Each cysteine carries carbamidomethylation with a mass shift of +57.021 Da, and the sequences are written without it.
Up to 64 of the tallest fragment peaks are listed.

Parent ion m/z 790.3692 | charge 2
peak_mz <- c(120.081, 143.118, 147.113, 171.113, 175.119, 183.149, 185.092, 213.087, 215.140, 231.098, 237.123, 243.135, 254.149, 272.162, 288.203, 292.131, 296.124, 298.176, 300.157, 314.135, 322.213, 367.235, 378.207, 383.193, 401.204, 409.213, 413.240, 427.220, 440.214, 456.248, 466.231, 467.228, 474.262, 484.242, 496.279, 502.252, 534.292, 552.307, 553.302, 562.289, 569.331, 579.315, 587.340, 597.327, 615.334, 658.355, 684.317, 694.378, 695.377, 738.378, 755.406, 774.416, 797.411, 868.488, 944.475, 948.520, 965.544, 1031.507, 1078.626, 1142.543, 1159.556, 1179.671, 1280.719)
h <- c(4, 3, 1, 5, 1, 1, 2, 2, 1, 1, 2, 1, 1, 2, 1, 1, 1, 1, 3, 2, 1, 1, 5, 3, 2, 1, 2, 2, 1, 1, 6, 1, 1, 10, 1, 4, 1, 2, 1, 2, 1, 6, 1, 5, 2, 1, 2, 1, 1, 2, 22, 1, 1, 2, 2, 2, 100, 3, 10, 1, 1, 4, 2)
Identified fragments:
- y1, 147.11
- y6, 684.32
- y7, 797.41
- y8, 944.48
- y9, 1031.51
- y10, 1159.56
- b3, 292.13
- y10-NH3, 1142.54
- F immonium, 120.08
Possible identities:
#1 SGFEQSFLSGEYTK: 90%
Calculated monoisotopic mass: 1578.7202 Da
Precursor error: +2.3 ppm
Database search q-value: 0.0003
Protein: Protein unc-93 homolog A (unc93a, Q5SPF7)
Position in protein: 266-279
Measured neutral mass: 1578.724 Da
Peptide ends: one end was not made by the enzyme
Residues whose order the peaks leave open: S1-F3, S9-T13

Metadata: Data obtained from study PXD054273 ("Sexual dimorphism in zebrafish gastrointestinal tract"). The origin of the sample is Danio rerio. GI tract homogenized in 1% SDS with sonication; proteins run ~2 cm into 12% SDS-PAGE, in-gel reduction, alkylation and trypsin digestion; peptides extracted with formic acid/acetonitrile; label-free LC-MS/MS on Q Exactive HF. Recorded for this sample: material: gastrointestinal tract. The protease here was trypsin. The instrument in this experiment was Q Exactive HF; ions were fragmented by HCD.